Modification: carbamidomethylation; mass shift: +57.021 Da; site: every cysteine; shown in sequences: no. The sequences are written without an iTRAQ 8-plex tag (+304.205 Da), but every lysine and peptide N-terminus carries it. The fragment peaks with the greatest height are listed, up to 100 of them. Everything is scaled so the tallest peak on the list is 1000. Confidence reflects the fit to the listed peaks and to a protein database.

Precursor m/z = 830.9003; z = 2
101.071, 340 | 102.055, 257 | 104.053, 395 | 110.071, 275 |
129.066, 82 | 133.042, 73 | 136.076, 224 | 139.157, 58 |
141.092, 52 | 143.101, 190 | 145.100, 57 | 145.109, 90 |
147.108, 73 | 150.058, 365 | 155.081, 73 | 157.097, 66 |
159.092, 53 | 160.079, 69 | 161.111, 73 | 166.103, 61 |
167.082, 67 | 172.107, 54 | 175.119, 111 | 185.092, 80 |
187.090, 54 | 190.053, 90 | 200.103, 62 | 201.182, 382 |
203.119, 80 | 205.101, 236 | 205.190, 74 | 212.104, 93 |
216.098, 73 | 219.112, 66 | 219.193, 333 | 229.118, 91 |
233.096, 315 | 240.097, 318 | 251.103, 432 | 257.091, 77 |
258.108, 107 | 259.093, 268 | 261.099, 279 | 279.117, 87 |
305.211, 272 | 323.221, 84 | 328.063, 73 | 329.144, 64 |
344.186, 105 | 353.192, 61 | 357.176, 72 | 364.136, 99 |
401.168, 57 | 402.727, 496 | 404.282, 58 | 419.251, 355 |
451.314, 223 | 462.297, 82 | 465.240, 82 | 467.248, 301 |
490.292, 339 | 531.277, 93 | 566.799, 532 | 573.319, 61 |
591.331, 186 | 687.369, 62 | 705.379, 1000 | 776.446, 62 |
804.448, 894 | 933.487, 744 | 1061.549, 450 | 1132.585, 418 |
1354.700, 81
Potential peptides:
#1 NATNVEQAFMTM	99%
Modifications: only the fixed ones
Elemental formula: C63[13C]7H113N18[15N]O23S2
Monoisotopic mass: 1659.7903 Da
Precursor mass error: -2.6 ppm
Cleavages seen: 10 of 11
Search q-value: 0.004
Order not shown by the fragments: F9-M10
Fragment matches:
- immonium Q, 101.07
- immonium E, 102.06
- immonium M, 104.05
- y1, 150.06
- internal QA-CO, 172.11
- internal QA, 200.10
- internal TN, 216.10
- internal AF, 219.11
- internal VE, 229.12
- y2-H2O, 233.10
- internal EQ-H2O, 240.10
- y2, 251.10
- internal EQ, 258.11
- internal FM, 279.12
- cleaved tag, 305.21
- internal EQA, 329.14
- internal VEQ, 357.18
- y3-H2O, 364.14
- b1, 419.25
- a2, 462.30
- b2, 490.29
- b3-H2O, 573.32
- b3, 591.33
- b4-H2O, 687.37
- b4, 705.38
- b5, 804.45
- b6, 933.49
- b7, 1061.55
- b8, 1132.59

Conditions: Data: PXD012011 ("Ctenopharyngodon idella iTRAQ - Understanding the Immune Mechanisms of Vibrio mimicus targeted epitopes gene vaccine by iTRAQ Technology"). Sample: Ctenopharyngodon idella. The proteins had been digested by trypsin. Which instrument? Q Exactive.